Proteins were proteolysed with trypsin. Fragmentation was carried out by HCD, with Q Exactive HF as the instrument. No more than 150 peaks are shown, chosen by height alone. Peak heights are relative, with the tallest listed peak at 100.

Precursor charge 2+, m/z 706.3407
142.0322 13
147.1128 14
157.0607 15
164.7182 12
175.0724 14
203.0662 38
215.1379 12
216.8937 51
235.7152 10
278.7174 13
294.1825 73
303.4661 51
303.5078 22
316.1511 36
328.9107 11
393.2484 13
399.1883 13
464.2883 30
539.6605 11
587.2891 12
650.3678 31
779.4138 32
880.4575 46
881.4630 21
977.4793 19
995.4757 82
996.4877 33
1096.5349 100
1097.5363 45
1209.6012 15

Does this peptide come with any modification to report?
None.

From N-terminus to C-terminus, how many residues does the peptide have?
The peptide is 12 residues long.

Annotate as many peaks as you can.
y1 +K: 147.1128
y2 +F: 294.1825
y3 +V: 393.2484
y4 +A: 464.2883
y5 +W: 650.3678
y6 +E: 779.4138
y7 +T: 880.4575
y8 +D: 995.4757
y9 +T: 1096.5349
y10 +L: 1209.6012
b2 +SD: 203.0662
b3 +L: 316.1511
y8-H2O: 977.4793
b4-H2O: 399.1883
a2: 175.0724
int LT: 215.1379
y7 M+1: 881.4630
y8 M+1: 996.4877
y9 M+1: 1097.5363

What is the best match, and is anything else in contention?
{"SDLTDTEWAVFK": "confident"}

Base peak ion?
You are looking at y9 at m/z 1096.5349, which corresponds to the last 9 residues (TDTEWAVFK), charge 1+.

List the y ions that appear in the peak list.
y1, y2, y3, y4, y5, y6, y7, y8, y9 and y10.

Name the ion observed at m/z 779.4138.
m/z 779.4138 is assigned as y6, that is, the last 6 residues (EWAVFK), charge 1+.